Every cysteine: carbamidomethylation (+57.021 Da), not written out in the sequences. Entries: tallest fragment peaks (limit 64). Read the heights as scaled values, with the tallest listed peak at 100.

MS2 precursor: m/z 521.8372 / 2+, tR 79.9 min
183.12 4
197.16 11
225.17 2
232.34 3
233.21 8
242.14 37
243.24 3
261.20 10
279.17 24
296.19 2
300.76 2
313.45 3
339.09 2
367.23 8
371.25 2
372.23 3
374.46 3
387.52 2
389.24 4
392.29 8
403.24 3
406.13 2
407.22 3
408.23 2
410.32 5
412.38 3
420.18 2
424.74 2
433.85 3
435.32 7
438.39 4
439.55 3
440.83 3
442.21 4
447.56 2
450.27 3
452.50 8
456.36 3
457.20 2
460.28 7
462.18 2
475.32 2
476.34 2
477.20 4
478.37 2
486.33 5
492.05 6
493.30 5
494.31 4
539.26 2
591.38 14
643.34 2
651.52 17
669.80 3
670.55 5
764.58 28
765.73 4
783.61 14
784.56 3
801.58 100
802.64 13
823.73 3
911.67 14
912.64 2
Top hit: LKPLAQLFL
Assignment confidence: 0.99
Calculated mass: 1041.6587 Da; Explained intensity: 61%; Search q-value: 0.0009; Precursor neutral mass: 1041.660 Da
Matched peaks: 801.58 is y7, 242.14 is b2, 764.58 is b7, 279.17 is y2, 651.52 is b6, 591.38 is y5, 911.67 is b8, 802.64 is y7 13C, 261.20 is y2-H2O, 452.50 is b4, 392.29 is y3, 435.32 is b4-NH3, 765.73 is b7 13C, 225.17 is b2-NH3

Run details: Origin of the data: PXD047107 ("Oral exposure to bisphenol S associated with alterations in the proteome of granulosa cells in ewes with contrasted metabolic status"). The analysed material came from Ovis aries. Sample details: strain: Ile-de-France; material: granulosa cells from preovulatory follicles; fraction: gel band 3. Enzyme: trypsin. MS used: LTQ Orbitrap Velos. Fragment m/z values are accurate only to about 0.5.